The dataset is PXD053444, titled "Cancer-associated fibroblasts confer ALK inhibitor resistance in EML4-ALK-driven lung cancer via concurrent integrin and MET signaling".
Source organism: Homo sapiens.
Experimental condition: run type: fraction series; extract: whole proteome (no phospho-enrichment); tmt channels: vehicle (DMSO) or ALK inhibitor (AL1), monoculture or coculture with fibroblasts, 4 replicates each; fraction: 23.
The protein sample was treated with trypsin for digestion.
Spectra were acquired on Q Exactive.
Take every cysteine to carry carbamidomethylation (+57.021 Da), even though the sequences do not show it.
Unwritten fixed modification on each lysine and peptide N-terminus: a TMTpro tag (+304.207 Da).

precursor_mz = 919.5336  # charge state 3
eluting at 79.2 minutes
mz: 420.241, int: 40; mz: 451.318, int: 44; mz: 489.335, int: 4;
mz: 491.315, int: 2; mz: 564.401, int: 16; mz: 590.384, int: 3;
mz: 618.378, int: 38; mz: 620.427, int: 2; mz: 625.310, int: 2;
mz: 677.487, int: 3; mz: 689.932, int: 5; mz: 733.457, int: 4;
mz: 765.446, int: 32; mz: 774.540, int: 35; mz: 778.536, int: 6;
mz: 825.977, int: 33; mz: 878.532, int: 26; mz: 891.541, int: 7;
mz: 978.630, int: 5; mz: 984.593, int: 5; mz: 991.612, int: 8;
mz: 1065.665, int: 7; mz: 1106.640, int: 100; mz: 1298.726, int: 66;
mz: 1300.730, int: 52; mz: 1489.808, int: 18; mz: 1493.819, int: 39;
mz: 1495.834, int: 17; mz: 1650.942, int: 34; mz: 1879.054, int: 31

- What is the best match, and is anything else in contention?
  #1 DVVFLLDGSEGVRSGFPLLK | 0.99

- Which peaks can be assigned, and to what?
  b1: 420.241
y1: 451.318
a2: 491.315
y2: 564.401
a3: 590.384
b3: 618.378
y3: 677.487
b4: 765.446
y4: 774.540
y13^2+: 825.977
b5: 878.532
y6: 978.630
b6: 991.612
y7: 1065.665
b7: 1106.640
y13: 1650.942
y15: 1879.054

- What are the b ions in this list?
  b1, b3, b4, b5, b6 and b7.

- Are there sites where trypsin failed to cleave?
  1: after R13.

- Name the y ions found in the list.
  y1, y2, y3, y4, y6, y7, y13 and y15.